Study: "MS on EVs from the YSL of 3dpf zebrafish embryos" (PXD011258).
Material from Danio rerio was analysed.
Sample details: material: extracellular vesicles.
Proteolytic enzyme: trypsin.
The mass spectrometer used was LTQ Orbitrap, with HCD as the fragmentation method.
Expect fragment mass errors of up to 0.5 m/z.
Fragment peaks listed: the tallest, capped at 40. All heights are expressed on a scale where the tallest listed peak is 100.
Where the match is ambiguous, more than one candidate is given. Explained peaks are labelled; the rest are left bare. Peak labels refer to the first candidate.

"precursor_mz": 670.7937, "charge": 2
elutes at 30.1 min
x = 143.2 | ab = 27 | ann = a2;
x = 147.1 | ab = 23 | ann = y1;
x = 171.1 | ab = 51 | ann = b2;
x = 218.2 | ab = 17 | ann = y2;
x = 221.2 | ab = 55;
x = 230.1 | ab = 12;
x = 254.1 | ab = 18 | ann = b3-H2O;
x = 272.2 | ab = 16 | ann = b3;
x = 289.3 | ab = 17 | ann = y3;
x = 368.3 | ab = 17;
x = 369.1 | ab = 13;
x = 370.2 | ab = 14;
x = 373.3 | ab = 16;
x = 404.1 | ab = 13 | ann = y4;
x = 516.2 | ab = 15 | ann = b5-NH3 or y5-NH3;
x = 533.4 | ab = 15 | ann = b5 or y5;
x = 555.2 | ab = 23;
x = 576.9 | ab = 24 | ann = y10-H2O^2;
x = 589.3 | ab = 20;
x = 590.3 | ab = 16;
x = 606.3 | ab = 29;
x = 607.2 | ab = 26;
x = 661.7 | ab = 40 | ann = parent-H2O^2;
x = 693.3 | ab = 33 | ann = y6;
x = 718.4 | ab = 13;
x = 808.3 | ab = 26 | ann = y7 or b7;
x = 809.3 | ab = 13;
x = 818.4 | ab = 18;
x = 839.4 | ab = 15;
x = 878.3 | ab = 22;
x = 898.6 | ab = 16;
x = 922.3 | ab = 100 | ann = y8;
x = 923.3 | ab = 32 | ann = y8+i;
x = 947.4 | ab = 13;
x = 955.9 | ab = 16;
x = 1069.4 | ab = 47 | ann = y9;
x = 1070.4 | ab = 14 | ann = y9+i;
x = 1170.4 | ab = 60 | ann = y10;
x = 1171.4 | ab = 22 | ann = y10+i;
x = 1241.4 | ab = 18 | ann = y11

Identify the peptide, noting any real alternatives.
VATFNDC[+57.0215]EDAAK (99%)